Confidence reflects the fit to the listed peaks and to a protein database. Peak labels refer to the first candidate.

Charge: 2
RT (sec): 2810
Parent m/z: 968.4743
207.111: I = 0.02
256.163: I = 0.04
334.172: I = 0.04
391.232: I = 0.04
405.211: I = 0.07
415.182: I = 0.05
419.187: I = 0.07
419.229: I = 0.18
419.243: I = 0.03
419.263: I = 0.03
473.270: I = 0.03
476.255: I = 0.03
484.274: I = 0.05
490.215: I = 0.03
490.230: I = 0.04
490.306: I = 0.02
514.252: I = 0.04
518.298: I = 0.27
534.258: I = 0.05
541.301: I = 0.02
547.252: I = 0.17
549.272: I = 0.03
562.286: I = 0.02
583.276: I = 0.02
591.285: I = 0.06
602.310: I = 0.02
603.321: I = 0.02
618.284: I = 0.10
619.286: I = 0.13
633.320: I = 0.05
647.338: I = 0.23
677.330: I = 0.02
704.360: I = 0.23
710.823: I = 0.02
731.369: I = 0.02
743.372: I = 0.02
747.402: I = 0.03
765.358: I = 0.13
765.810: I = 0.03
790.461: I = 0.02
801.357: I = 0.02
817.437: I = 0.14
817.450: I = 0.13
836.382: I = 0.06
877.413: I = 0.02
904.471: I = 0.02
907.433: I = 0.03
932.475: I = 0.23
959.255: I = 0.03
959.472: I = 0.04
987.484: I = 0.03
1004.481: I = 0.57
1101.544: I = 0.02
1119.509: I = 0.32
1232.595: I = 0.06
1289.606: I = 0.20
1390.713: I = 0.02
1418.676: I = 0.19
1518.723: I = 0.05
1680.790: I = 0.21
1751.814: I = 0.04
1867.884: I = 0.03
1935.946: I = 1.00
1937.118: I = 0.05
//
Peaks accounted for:
ion	m/z
y3 +EDR	419.187
y4 +A	490.230
y5 +G	547.252
y6 +A	618.284
y7 +F	765.358
y8 +A	836.382
y9 +A	907.433
y10 +P	1004.481
y11 +D	1119.509
y12 +L	1232.595
y13 +G	1289.606
y14 +E	1418.676
y16 +YV	1680.790
y17 +A	1751.814
b3 +AIA	256.163
b4 +Y	419.229
b5 +V	518.298
b6 +E	647.338
b7 +G	704.360
b8 +L	817.450
b9 +D	932.475
a4	391.232
a5	490.306
prec-H2O++	959.472
prec	1935.946
int. EGLD	415.182
Top hit: AIAYVEGLDPAAFAGAEDR [0.99]
Modifications: none
Formula: C86H130N22O29
Calculated monoisotopic mass: 1934.9374 Da
Source protein: DUF1993 domain-containing protein (CCNA_03769, A0A0H3CD32)
Position in protein: 96-114
Species: Caulobacter vibrioides

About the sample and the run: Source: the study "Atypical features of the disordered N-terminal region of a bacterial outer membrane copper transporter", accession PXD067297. Sample origin: Caulobacter vibrioides NA1000. Recorded for this sample: strain: NA1000; medium: PYE. Digested with trypsin. Measured on timsTOF Pro.